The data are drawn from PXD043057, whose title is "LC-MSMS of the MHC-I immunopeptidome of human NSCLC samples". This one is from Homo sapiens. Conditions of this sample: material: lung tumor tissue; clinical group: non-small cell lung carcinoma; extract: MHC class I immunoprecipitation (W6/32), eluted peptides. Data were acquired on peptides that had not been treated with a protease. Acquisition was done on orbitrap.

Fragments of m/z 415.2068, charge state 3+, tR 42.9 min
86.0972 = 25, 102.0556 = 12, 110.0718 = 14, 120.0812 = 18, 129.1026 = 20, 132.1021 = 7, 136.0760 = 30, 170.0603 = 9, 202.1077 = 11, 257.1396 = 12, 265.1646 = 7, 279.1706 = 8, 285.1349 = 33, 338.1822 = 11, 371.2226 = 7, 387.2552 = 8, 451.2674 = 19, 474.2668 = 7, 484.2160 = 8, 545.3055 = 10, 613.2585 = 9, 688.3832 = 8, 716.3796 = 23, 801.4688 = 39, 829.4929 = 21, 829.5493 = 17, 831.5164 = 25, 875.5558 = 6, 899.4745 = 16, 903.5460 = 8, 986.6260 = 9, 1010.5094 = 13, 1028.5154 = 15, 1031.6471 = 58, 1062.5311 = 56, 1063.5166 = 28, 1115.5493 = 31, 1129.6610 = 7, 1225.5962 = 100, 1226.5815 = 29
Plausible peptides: {"QSEREYIRY": "99%"}
Mods: none | Chemical formula: C54H82N16O18 | Monoisotopic mass: 1242.5993 Da | Share of listed intensity explained: 31% | Cleavages seen: 6 of 8 | Protein's organism: Homo sapiens | Precursor neutral mass: 1242.599 Da | Residues whose order the peaks leave open: R4-Y6
Annotation:
immonium L/I	86.0972
immonium E	102.0556
immonium Y	136.0760
y_2	338.1822
y_3	451.2674
b_4-17	484.2160
b_5-17	613.2585
y_6	899.4745
y_7-18	1010.5094
y_7	1028.5154
b_8	1062.5311
y_8	1115.5493